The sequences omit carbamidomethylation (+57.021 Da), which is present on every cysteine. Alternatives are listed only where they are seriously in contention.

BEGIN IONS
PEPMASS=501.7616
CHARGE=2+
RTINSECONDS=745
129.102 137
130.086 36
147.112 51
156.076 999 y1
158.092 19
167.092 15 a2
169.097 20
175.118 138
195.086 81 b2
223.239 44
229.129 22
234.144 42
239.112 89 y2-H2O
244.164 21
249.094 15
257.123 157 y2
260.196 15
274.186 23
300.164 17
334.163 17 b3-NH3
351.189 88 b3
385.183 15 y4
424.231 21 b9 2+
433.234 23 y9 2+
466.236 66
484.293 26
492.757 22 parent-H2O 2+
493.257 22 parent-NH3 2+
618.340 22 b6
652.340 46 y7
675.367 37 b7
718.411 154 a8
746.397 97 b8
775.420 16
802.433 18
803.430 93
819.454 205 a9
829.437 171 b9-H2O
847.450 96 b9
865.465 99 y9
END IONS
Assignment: HGRPGIGATH
Certainty: confident
PTMs: none
Chemical formula: C42H67N17O12
Error: -6.8 ppm
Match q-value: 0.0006
From protein: Small ribosomal subunit protein uS19 (Rps15, P62843)
Protein positions: 128-137
Species: Mus musculus
Peptide ends: one end was not made by the enzyme

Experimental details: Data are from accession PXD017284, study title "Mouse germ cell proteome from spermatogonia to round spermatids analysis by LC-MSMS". The sample was taken from Mus musculus. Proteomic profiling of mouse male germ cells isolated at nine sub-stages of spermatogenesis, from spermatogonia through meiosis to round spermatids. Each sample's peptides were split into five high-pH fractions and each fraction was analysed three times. Experimental condition: material: male germ cells; fraction: fraction 2. For digestion, trypsin was used. Mass spectrometer Q Exactive HF, fragmentation HCD.